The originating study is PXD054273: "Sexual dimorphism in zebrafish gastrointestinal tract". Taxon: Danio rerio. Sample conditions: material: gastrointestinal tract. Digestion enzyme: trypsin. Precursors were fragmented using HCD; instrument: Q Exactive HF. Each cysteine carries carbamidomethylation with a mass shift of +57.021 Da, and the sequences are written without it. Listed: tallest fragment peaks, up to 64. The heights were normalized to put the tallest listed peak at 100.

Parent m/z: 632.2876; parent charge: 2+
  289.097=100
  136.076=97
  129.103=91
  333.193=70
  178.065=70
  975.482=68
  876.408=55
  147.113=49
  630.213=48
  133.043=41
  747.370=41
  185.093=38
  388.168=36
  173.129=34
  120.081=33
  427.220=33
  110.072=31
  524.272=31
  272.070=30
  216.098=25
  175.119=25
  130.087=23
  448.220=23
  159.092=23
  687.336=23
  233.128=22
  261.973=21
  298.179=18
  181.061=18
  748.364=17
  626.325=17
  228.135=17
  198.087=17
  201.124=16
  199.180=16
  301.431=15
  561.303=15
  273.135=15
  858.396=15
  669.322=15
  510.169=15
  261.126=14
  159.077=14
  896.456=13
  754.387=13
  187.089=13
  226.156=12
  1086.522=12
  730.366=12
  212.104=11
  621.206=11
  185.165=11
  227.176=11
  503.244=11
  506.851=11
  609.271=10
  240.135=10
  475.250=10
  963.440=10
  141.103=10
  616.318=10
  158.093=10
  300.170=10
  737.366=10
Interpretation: CQVEGEIDWK
Probability: 99%
Could also be: none
Theoretical neutral mass: 1262.5601 Da
Backbone bonds with an ion: 7 of 9
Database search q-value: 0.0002
Precursor neutral mass: 1262.561 Da
Identified fragments: y1-H2O = 129.103, y1-NH3 = 130.087, a1 = 133.043, y1 = 147.113, W immonium = 159.092, b2-NH3 = 272.070, b2 = 289.097, y2 = 333.193, b3 = 388.168, y3 = 448.220, y4 = 561.303, y6 = 747.370, y7-H2O = 858.396, y7 = 876.408, y8 = 975.482, y9-NH3 = 1086.522